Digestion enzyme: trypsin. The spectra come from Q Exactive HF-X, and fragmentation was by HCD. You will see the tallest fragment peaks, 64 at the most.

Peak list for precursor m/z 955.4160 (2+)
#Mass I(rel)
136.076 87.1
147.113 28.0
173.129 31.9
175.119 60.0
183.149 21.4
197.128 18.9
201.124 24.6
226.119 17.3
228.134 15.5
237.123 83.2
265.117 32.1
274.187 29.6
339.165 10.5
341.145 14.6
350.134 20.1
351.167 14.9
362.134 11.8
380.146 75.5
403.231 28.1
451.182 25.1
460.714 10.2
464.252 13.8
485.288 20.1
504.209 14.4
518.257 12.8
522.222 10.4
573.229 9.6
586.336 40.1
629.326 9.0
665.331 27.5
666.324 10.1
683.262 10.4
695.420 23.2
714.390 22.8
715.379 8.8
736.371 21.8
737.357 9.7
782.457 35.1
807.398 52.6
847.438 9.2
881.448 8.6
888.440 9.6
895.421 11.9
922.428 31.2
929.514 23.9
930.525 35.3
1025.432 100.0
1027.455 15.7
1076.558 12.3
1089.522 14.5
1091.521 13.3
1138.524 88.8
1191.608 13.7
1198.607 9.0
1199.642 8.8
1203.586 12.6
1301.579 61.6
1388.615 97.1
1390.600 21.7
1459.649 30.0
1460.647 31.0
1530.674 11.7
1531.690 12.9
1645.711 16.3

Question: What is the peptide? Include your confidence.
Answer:
- TYDAASYLCDAAFDEVR, firm

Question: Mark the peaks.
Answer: 175.119 y1; 274.187 y2; 403.231 y3; 518.257 y4; 665.331 y5; 736.371 y6; 807.398 y7; 922.428 y8; 1025.432 y9; 1138.524 y10; 1301.579 y11; 1388.615 y12; 1459.649 y13; 1530.674 y14; 1645.711 y15; 265.117 b2; 380.146 b3; 451.182 b4; 522.222 b5; 362.134 b3-H2O; 504.209 b5-H2O; 237.123 a2; 350.134 internal-YDA; 136.076 imm(Y); 1460.647 y13 isotope; 1531.690 y14 isotope